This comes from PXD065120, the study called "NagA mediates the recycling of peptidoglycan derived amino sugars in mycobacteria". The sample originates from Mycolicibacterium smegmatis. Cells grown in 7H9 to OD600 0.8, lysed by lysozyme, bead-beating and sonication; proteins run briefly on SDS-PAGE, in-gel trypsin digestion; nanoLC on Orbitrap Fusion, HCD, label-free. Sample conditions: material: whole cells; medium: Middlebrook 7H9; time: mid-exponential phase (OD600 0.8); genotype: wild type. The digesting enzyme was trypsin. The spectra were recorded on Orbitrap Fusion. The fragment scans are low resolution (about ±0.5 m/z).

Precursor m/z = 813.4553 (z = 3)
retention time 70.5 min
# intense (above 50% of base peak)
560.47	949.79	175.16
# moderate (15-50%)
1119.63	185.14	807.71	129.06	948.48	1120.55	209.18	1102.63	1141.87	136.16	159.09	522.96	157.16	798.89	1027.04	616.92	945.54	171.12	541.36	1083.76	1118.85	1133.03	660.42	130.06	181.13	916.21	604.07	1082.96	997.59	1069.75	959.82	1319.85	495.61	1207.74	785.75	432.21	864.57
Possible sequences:
  AVLTRPAPALESIPASFAESVRR	high, 90%
Modified residues: none; Elemental formula: C108H180N32O32; Calculated mass: 2437.3441 Da; Explained intensity: 50%; Bonds covered: 7 of 22; Order not fixed by the main ion series: A1-V2, L3-R5, P6-E11, P14-S16, F17-R22
Peak assignments: 157.16 is y1-H2O | 171.12 is b2 | 175.16 is y1 | 541.36 is b5 | 560.47 is b11++ | 604.07 is b12++ | 616.92 is y11++ | 660.42 is b13++ or y12++ | 807.71 is p-H2O+++ | 864.57 is y7 | 949.79 is y18++ | 1102.63 is b11-NH3 or y10-NH3 | 1119.63 is y10 | 1120.55 is y10 iso1 | 1133.03 is b22++ | 1319.85 is b13 or y12